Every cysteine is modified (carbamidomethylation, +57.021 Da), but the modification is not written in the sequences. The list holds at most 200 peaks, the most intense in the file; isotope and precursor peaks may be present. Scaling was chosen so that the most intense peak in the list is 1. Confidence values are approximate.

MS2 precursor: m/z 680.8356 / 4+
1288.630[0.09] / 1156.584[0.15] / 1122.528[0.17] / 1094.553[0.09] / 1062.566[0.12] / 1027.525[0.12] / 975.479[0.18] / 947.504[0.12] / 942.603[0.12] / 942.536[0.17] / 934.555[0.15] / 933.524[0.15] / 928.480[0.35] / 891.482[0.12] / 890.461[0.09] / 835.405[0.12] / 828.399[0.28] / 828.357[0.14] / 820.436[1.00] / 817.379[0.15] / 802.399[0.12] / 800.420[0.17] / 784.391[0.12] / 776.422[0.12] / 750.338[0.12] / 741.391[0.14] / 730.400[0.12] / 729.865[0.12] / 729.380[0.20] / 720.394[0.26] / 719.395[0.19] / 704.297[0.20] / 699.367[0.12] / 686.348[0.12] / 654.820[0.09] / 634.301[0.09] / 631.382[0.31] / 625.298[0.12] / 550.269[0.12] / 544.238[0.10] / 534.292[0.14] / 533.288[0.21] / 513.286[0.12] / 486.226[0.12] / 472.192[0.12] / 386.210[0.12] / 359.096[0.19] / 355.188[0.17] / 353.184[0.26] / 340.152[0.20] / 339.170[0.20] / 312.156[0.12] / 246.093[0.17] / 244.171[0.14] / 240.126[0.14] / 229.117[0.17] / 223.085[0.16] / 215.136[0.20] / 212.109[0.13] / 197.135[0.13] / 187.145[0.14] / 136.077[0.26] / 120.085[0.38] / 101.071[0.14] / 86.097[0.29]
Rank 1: CESLVDIYSQLQQEVGAAGGELEPK
Probability correct: 0.90
Elemental formula: C116H186N30O43S
Calculated monoisotopic mass: 2719.3011 Da
Mass error: +4.5 ppm
Intensity explained: 22%
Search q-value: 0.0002
Assignments: 928.480 is y10; 86.097 is L/I immonium; 136.077 is Y immonium; 704.297 is b6; 729.380 is y7; 359.096 is b3-18; 800.420 is y8; 817.379 is b7; 1156.584 is y12; 101.071 is Q immonium; 472.192 is b4-18; 1027.525 is y11; 634.301 is y13-17^2+

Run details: The analysed material came from Homo sapiens. The digest was prepared with trypsin. Source instrument: TripleTOF 5600.